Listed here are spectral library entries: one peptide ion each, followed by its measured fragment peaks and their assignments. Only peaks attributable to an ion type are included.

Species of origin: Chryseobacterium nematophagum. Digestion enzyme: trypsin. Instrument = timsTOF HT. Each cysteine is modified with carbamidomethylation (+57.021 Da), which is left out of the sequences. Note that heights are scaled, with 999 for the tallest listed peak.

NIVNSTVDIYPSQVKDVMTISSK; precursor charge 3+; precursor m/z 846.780
200.141 10 a2
228.134 22 b2
327.203 86 b3
441.246 37 b4
511.249 20 b5-NH3
528.279 42 b5
611.315 29 b6-H2O
710.381 135 y13²⁺
728.388 20 b7
765.419 12 y7
771.065 40 y21³⁺
808.758 16 y22³⁺
843.419 18 b8
938.491 11 b9-H2O
1119.561 12 b10
1419.755 175 y13
1582.815 119 y14
1810.929 161 y16
1909.991 168 y17
2011.050 170 y18
2098.082 233 y19
2194.100 72 y20-H2O
2212.119 647 y20
2293.186 60 y21-H2O
2294.153 44 y21-NH3
2311.191 999 y21
2424.272 29 y22
P(correct): 99%

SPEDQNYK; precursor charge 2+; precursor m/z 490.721
310.179 40 y2
314.135 11 b3
342.129 30 internal PED
407.193 15 y3-NH3
424.218 54 y3
429.159 32 b4
438.691 28 y7-NH3²⁺
470.185 23 internal PEDQ
487.177 27 internal EDQN
535.253 64 y4-NH3
552.282 92 y4
557.216 12 b5
584.232 69 internal PEDQN
650.279 26 y5-NH3
653.257 16 b6-H2O
654.239 18 b6-NH3
667.305 428 y5
671.258 32 b6
747.298 31 internal PEDQNY
778.335 139 y6-H2O
779.328 67 y6-NH3
796.348 876 y6
806.330 36 a7
817.304 15 b7-NH3
834.330 20 b7
875.393 60 y7-H2O
876.378 39 y7-NH3
893.401 999 y7
980.437 185 precursor
P(correct): 99%

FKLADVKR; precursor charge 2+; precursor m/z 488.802
276.170 32 b2
389.255 48 b3
402.283 88 y3
406.756 11 y7-NH3²⁺
500.284 17 y4-NH3
517.312 66 y4
570.333 13 y5-H2O
571.316 11 y5-NH3
575.317 12 b5
588.347 402 y5
684.407 32 y6-NH3
701.432 999 y6
829.526 166 y7
976.598 136 precursor
P(correct): 99%

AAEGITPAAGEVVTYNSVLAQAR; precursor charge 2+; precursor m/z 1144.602
442.229 35 b5
445.252 17 y4
515.282 14 a6
525.265 24 b6-H2O
543.278 86 b6
558.338 26 y5
711.368 20 b8
744.438 16 y7
782.406 42 b9
858.485 23 y8
968.464 14 b11
1021.540 15 y9
1067.541 18 b12
1122.591 39 y10
1166.607 17 b13
1221.663 27 y11
1506.793 13 y14
1745.925 72 y17
1846.974 51 y18
2146.110 12 y21
2288.194 999 precursor
P(correct): 99%